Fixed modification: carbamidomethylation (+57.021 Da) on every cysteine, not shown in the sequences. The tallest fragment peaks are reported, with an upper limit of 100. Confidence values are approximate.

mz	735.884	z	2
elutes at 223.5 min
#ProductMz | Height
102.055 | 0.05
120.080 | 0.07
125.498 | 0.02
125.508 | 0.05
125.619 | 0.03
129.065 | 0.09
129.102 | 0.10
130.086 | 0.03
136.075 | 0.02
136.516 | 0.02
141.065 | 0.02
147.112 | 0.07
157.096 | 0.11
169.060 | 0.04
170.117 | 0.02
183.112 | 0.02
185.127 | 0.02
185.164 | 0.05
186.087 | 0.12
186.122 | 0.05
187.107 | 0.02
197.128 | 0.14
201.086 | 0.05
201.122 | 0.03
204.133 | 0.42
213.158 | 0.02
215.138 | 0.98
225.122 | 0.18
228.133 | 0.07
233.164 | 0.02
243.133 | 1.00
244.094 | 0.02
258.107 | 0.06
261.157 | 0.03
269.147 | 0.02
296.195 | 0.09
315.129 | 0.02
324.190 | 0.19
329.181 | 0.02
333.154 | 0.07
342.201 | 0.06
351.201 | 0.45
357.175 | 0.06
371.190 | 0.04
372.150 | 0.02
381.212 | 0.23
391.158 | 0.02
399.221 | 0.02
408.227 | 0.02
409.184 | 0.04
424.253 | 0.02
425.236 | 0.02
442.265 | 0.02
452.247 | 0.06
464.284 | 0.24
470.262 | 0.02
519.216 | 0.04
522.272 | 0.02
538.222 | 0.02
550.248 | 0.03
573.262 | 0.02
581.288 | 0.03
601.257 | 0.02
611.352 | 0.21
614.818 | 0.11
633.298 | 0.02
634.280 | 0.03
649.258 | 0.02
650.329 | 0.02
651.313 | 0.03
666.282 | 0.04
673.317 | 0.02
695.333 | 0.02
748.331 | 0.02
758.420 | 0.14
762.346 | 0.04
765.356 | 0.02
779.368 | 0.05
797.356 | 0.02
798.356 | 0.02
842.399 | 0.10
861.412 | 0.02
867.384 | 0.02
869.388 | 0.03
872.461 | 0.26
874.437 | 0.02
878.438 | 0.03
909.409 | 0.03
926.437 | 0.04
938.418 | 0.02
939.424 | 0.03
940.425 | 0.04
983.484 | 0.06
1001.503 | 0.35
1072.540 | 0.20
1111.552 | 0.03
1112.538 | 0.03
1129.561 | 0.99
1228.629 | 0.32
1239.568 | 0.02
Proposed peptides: {"ELVGAENFFLFGK": "high"}
Modifications: none; Elemental formula: C71H103N15O19; Calculated monoisotopic mass: 1469.7555 Da; Matched intensity: 82%; Cleavages seen: 11 of 12; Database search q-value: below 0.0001; Measured neutral mass: 1469.753 Da
What each peak is:
a(1)	102.055
immonium F	120.080
GA internal	129.065
y(1)-H2O	129.102
y(1)-NH3	130.086
y(1)	147.112
VG internal	157.096
LV-CO internal	185.164
y(2)-H2O	186.122
y(2)-NH3	187.107
AE internal	201.086
y(2)	204.133
LV internal	213.158
a(2)	215.138
b(2)-H2O	225.122
VGA internal	228.133
FL-CO internal	233.164
b(2)	243.133
GAE internal	258.107
FL internal	261.157
AEN internal	315.129
b(3)-H2O	324.190
b(3)	342.201
y(3)	351.201
VGAE internal	357.175
GAEN internal	372.150
b(4)-H2O	381.212
ENF internal	391.158
b(4)	399.221
FFL internal	408.227
NFF internal	409.184
a(5)	442.265
b(5)-H2O	452.247
y(4)	464.284
b(5)	470.262
NFFL internal	522.272
b(6)-H2O	581.288
y(5)	611.352
y(11)^2	614.818
b(7)-H2O	695.333
y(6)	758.420
b(8)-H2O	842.399
y(7)	872.461
y(8)	1001.503
y(9)	1072.540
y(10)-H2O	1111.552
y(10)-NH3	1112.538
y(10)	1129.561
y(11)	1228.629

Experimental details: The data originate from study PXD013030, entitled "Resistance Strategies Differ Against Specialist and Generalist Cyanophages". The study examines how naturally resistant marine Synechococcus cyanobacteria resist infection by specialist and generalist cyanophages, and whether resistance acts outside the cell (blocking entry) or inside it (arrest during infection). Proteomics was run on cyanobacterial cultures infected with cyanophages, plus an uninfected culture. Sample details: organism: Synechococcus; treatment: cyanophage infection. Proteins were cut into peptides with trypsin. The spectra come from Q Exactive, and fragmentation was by HCD.